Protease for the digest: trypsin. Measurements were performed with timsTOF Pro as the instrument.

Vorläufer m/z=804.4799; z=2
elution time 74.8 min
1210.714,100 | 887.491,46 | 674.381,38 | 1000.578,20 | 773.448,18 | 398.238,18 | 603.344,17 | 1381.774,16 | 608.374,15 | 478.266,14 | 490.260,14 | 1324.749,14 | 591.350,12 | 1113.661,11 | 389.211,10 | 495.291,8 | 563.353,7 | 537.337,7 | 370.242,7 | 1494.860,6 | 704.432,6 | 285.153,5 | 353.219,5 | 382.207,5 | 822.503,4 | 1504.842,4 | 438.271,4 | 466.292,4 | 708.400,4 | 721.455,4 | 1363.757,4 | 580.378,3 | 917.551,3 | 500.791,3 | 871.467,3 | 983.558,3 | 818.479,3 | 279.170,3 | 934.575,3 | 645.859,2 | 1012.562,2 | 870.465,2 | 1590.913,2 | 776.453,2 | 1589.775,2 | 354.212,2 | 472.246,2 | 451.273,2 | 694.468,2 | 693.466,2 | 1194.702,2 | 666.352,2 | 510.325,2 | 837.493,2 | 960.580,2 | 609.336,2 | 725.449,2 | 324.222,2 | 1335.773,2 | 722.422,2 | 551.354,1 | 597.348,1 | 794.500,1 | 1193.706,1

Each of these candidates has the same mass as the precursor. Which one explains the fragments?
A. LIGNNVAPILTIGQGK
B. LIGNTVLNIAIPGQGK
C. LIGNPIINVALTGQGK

It's C: LIGNPIINVALTGQGK.

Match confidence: 0.99
Assigned peaks: 389.211 -> y4, 490.260 -> y5, 603.344 -> y6, 674.381 -> y7, 773.448 -> y8, 887.491 -> y9, 1000.578 -> y10, 500.791 -> y10++, 1113.661 -> y11, 1210.714 -> y12, 1324.749 -> y13, 1381.774 -> y14, 1494.860 -> y15, 398.238 -> b4, 495.291 -> b5, 608.374 -> b6, 721.455 -> b7, 934.575 -> b9, 472.246 -> y5-H2O, 870.465 -> y9-NH3, 597.348 -> y12-NH3++, 1363.757 -> y14-H2O, 478.266 -> b5-NH3, 591.350 -> b6-NH3, 704.432 -> b7-NH3, 818.479 -> b8-NH3, 917.551 -> b9-NH3, 370.242 -> a4, 580.378 -> a6, 693.466 -> a7, 285.153 -> internal IGN, 382.207 -> internal IGNP, 438.271 -> internal NPII, 537.337 -> internal PIINV